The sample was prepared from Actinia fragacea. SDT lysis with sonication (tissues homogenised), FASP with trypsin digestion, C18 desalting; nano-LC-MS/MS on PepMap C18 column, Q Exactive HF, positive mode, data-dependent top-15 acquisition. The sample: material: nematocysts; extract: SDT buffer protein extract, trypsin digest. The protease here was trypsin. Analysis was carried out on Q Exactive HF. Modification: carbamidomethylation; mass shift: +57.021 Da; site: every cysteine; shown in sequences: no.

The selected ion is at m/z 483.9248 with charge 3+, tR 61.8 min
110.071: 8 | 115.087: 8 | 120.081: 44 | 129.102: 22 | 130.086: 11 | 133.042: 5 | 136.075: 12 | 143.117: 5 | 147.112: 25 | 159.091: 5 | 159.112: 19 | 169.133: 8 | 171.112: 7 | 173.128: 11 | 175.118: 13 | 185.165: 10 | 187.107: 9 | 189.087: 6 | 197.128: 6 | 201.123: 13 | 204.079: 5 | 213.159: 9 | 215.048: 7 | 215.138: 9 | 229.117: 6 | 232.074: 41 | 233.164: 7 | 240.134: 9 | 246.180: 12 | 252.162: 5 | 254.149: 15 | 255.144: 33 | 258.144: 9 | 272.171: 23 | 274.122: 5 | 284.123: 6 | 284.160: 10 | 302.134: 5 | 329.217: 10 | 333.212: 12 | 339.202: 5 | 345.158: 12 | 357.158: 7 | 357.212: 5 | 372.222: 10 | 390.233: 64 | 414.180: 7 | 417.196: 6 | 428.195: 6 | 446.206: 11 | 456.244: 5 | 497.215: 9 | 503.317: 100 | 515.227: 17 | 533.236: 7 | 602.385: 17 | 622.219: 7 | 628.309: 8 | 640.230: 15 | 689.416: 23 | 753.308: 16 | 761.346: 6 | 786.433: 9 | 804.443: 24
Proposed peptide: ACLTSLDSVIGSVK (confidence 99%)
Modified residues: only the fixed ones
Chemical formula: C61H108N16O22S
Ions assigned: y1 (147.112), y2 (246.180), y3 (333.212), y4 (390.233), y5 (503.317), y5++ (252.162), y6 (602.385), y7 (689.416), y8 (804.443), b2 (232.074), b3 (345.158), b4 (446.206), b5 (533.236), b7 (761.346), y1-H2O (129.102), y1-NH3 (130.086), y4-H2O (372.222), y4-NH3++ (187.107), y8-H2O (786.433), b4-H2O (428.195), b5-H2O (515.227), b6-H2O (628.309), a2 (204.079), internal IG-CO (143.117), internal IG (171.112), internal SL-CO (173.128), internal VI-CO (185.165), internal TS (189.087), internal LT-H2O (197.128), internal SL (201.123), internal VI (213.159), internal LT (215.138), internal LD (229.117), internal IGS-H2O (240.134), internal IGS (258.144), internal CL (274.122), internal DSV-H2O (284.123), internal DSV (302.134), internal SVIG (357.212), internal TSLD (417.196), C(cam) immonium (133.042)